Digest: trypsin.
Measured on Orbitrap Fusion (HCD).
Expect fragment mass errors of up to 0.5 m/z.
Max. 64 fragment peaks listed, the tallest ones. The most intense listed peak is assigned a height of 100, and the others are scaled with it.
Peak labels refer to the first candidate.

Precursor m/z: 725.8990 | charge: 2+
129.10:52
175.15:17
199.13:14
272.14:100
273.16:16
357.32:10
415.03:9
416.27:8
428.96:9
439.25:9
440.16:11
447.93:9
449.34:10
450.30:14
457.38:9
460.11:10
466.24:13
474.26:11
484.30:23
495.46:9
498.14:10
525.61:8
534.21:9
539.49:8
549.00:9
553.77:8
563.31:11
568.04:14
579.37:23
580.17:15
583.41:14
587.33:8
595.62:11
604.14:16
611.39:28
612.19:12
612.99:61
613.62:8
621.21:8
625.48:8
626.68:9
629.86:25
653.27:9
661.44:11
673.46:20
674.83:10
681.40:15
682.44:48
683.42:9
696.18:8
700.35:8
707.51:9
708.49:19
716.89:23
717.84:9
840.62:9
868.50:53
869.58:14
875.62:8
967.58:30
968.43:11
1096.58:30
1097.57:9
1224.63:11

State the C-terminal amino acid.
Residue: arginine (R).

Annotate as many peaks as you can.
175.15 → y1+ +R
474.26 → y4+ +QGN
611.39 → y5+ +H
682.44 → y6+ +A
868.50 → y7+ +W
967.58 → y8+ +V
1096.58 → y9+ +E
549.00 → y9++
1224.63 → y10+ +K
612.99 → y10++
583.41 → b5+
840.62 → b7+ +WA
553.77 → b9++ +HQ
272.14 → y2-NH3+
484.30 → b4+ or y8++
716.89 → prec-H2O++
683.42 → y6+ isotope
869.58 → y7+ isotope
968.43 → y8+ isotope
1097.57 → y9+ isotope

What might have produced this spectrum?
LIKEVWAHQGNR
Certainty: secure, 99%

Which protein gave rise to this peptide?
DUF1348 family protein (TK0001_2642, A0A2N9APF4), residues 72 to 83; it is shared, with other genes numbering 1.

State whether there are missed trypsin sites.
1 found, after K3.